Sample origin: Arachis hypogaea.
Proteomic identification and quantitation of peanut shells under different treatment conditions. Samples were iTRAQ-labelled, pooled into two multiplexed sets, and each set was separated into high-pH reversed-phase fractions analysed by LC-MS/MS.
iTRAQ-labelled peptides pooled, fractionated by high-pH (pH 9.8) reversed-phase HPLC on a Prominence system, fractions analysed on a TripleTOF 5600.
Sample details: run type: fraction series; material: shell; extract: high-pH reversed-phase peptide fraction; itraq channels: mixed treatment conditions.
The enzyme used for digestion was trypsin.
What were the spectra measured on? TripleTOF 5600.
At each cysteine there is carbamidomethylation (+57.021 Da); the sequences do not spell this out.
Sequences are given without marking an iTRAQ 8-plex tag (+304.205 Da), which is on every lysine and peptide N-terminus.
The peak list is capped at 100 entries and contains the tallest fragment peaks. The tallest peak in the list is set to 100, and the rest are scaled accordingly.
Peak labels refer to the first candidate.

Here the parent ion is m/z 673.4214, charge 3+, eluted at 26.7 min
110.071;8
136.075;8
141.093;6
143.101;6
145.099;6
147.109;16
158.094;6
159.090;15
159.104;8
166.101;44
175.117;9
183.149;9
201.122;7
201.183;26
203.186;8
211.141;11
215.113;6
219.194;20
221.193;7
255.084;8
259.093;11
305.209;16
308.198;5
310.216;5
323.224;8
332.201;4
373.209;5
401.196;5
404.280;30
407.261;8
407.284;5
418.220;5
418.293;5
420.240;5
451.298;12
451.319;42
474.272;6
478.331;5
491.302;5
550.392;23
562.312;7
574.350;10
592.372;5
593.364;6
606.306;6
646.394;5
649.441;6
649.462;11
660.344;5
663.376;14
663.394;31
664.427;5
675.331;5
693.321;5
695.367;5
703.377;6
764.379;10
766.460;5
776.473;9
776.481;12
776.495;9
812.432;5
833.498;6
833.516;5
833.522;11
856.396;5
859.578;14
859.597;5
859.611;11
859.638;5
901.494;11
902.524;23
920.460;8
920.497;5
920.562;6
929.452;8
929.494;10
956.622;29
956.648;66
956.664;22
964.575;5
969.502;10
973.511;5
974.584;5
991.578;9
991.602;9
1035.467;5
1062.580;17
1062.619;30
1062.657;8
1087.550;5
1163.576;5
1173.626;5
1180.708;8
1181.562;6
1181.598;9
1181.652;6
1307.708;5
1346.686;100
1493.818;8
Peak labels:
- y1, 451.319
- y2, 550.392
- y3, 649.462
- y5, 859.597
- y6, 956.648
- b1, 404.280
- b3, 592.372
- b4, 663.394
- b5, 776.481
- b6, 833.498
- b8, 991.578
- b9, 1062.619
- b3-H2O, 574.350
- b7-H2O, 902.524
- int(PPL), 308.198
- int(PLV), 310.216
- int(STAL), 373.209
Matches:
- VSTALGSAAPPLVVK (prob. 0.99)
Mods: only the fixed ones
Intensity explained: 28%
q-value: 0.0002
Precursor neutral mass: 2017.242 Da
Residues whose order the peaks leave open: S2-T3, S7-A8, P11-L12